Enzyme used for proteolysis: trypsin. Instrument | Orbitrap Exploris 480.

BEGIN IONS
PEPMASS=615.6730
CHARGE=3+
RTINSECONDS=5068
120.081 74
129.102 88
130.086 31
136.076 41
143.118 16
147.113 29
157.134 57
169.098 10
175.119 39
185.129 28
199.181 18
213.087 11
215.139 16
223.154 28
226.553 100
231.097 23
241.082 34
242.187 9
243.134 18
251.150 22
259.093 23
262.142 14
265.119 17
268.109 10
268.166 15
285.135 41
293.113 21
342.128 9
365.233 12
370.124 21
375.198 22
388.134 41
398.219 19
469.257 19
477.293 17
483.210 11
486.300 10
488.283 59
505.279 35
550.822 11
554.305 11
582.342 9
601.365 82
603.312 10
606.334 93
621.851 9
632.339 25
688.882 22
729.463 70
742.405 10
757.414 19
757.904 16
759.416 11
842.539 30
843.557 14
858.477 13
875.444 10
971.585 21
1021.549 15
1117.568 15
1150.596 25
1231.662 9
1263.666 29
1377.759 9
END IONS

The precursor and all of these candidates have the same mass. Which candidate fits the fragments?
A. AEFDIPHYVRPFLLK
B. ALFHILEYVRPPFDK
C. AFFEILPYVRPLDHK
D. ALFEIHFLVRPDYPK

Candidate B: ALFHILEYVRPPFDK.

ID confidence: high
Labelled peaks: {"immonium F": 120.08, "y(1)-H2O": 129.10, "y(1)-NH3": 130.09, "immonium Y": 136.08, "y(1)": 147.11, "a(2)": 157.13, "b(2)": 185.13, "y(2)": 262.14, "int LFH": 398.22, "b(4)": 469.26, "y(12)(3+)": 505.28, "b(5)": 582.34, "y(5)": 603.31, "b(10)(2+)": 621.85, "y(10)(2+)": 632.34, "y(11)(2+)": 688.88, "y(12)(2+)": 757.41, "y(6)": 759.42, "y(7)": 858.48, "y(8)": 1021.55, "y(9)": 1150.60, "y(10)": 1263.67}